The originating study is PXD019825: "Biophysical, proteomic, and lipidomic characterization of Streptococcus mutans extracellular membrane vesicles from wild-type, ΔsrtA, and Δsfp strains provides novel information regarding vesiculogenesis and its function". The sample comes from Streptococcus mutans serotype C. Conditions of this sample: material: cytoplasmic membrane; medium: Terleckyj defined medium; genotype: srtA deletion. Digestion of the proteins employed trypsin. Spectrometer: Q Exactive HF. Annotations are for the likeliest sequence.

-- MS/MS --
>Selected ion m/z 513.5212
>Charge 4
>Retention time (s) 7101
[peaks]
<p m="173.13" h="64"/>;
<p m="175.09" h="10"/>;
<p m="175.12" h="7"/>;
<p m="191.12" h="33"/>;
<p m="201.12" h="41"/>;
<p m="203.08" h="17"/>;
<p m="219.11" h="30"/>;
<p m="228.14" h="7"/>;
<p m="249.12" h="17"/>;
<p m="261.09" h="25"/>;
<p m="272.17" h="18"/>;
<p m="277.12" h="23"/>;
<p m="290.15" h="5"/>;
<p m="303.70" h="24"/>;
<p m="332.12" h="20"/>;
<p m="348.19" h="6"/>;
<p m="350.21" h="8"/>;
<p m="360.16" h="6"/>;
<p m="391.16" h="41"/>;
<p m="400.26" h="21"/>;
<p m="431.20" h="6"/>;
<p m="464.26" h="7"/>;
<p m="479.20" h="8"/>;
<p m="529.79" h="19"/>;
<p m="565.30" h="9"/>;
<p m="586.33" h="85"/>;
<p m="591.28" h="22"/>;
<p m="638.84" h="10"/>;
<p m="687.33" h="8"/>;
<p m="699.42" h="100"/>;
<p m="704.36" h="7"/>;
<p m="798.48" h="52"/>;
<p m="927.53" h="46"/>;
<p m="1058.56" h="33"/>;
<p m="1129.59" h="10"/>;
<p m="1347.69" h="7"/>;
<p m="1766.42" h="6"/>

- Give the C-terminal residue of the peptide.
  Residue: arginine (R).

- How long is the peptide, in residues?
  18 residues.

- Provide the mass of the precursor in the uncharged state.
  Multiplying (m/z − 1.00728) by 4 gives a neutral mass of 2050.056 Da.

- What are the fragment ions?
  175.12 y1 +R | 272.17 y2 +P | 400.26 y3 +K | 586.33 y5 +GE | 699.42 y6 +I | 350.21 y6^2 | 798.48 y7 +V | 927.53 y8 +E | 464.26 y8^2 | 1058.56 y9 +M | 529.79 y9^2 | 565.30 y10^2 +A | 638.84 y11^2 +F | 1347.69 y12 +A | 201.12 b2 +TV | 348.19 b3 +F | 591.28 b5 +EN | 704.36 b6 +I | 687.33 b6-NH3 | 173.13 a2 | 175.09 int(AM-CO) | 191.12 int(AF-CO) | 203.08 int(AM) | 219.11 int(AF) | 228.14 int(NI) | 249.12 int(FE-CO) | 261.09 int(ME) | 277.12 int(FE) | 290.15 int(AFA) | 332.12 int(AME) | 360.16 int(MEV) | 391.16 int(FEN) | 431.20 int(AMEV) | 479.20 int(FAME)

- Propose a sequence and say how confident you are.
  TVFENIAFAMEVIGEKPR [0.99]

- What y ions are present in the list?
  y1, y2, y3, y5, y6, y7, y8, y9, y10, y11 and y12.

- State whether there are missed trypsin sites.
  Missed sites: 0.

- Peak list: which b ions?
  b2, b3, b5 and b6.

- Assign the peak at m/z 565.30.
  At m/z 565.30: y10^2, corresponding to the last 10 residues (AMEVIGEKPR), charge 2+.